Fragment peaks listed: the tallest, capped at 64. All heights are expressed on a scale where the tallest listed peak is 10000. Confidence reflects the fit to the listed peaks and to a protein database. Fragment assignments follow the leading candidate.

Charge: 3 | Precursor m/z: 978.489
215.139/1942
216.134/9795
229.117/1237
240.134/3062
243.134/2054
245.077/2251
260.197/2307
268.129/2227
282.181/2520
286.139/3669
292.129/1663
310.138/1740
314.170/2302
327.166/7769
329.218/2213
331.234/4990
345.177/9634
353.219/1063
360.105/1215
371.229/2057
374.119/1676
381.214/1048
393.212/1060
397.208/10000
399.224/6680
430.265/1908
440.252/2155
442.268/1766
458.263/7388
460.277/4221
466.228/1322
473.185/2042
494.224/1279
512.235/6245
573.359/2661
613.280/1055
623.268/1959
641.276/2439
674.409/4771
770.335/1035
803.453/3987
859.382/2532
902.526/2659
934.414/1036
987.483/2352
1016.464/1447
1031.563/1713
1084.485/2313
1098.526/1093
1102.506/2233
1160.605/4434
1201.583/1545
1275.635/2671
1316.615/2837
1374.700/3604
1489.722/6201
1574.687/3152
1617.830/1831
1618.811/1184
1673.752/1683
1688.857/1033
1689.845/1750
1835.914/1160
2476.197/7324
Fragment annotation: 397.208 (int PALD) | 216.134 (b2+) | 345.177 (b3+) | 327.166 (b3-H2O+) | 458.263 (b4+) | 2476.197 (y22+) | 512.235 (int PALDD) | 1489.722 (y13+) | 331.234 (y3+) | 674.409 (y6+) | 1160.605 (y10+) | 460.277 (y4+) | 803.453 (y7+) | 1374.700 (y12+) | 1275.635 (y11+) | 573.359 (y5+) | 902.526 (y8+) | 282.181 (int LPA) | 641.276 (int PALDDE) | 260.197 (y2+) | 314.170 (int LEA) | 245.077 (int DE) | 440.252 (b4-H2O+) | 371.229 (int KEL) | 243.134 (int EL) | 473.185 (int LDDE) | 215.139 (int TL) | 430.265 (a4+) | 1617.830 (y14+) | 442.268 (y4-H2O+) | 1031.563 (y9+) | 374.119 (int DEE) | 1016.464 (b18++) | 229.117 (int LD) | 360.105 (int DDE) | 1835.914 (y16+) | 1098.526 (b10+) | 353.219 (int KEL-H2O) | 1688.857 (y15+)
ID: SKELPALDDEFAKDVDEEVETLEALK
Match probability: 0.99
Monoisotopic mass: 2932.4441 Da
Cleavages seen: 18 of 25
Neutral mass: 2932.445 Da

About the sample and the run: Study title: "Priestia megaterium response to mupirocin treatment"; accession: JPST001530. The sample was prepared from Priestia megaterium NBRC 15308 = ATCC 14581. The sample: strain: NBRC 15308 (ATCC 14581). Peptides were produced with trypsin as the protease. Analysis was carried out on Q Exactive.